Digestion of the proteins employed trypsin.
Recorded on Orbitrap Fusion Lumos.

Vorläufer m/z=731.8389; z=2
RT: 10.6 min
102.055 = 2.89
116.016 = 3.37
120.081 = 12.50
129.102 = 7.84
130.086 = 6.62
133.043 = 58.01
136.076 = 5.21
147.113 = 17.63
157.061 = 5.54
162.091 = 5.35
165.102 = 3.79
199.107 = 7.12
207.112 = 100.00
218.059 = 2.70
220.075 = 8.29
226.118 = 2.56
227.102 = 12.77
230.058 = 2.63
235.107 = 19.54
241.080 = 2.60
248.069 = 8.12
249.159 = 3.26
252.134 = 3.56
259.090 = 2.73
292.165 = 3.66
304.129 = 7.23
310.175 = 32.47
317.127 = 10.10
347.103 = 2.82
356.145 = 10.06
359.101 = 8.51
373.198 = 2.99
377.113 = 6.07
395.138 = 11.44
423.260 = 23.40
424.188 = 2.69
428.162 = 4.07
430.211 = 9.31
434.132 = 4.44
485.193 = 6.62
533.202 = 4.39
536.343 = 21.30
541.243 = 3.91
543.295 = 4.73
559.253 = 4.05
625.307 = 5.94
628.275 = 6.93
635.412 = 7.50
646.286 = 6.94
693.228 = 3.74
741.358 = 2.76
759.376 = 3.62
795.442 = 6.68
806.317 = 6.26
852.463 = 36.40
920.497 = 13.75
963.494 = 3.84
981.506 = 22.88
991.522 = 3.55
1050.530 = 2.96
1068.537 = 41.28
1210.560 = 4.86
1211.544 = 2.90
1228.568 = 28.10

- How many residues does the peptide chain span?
  12 amino acid residues.

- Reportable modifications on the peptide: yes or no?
  Yep: carbamidomethylation on C3 and carbamidomethylation on C7.

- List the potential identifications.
  SFC(+57.02)SEGC(+57.02)VLLYK
Certainty: very high

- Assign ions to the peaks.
  147.113 = y1 | 310.175 = y2 | 423.260 = y3 | 536.343 = y4 | 635.412 = y5 | 795.442 = y6 | 852.463 = y7 | 981.506 = y8 | 1068.537 = y9 | 1228.568 = y10 | 235.107 = b2 | 395.138 = b3 | 129.102 = y1-H2O | 130.086 = y1-NH3 | 292.165 = y2-H2O | 963.494 = y8-H2O | 1050.530 = y9-H2O | 1210.560 = y10-H2O | 1211.544 = y10-NH3 | 207.112 = a2 | 218.059 = int(GC(+57.02)) | 220.075 = int(C(+57.02)S-CO) | 230.058 = int(C(+57.02)S-H2O) | 248.069 = int(C(+57.02)S) | 317.127 = int(GC(+57.02)V) | 347.103 = int(EGC(+57.02)) | 359.101 = int(C(+57.02)SE-H2O) | 377.113 = int(C(+57.02)SE) | 430.211 = int(GC(+57.02)VL) | 434.132 = int(C(+57.02)SEG) | 102.055 = imm E | 120.081 = imm F | 133.043 = imm C(cam) | 136.076 = imm Y

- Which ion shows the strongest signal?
  What appears at m/z 207.112 is a2, namely the first 2 residues (SF), charge 1+, minus CO.

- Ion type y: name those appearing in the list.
  y1, y2, y3, y4, y5, y6, y7, y8, y9 and y10.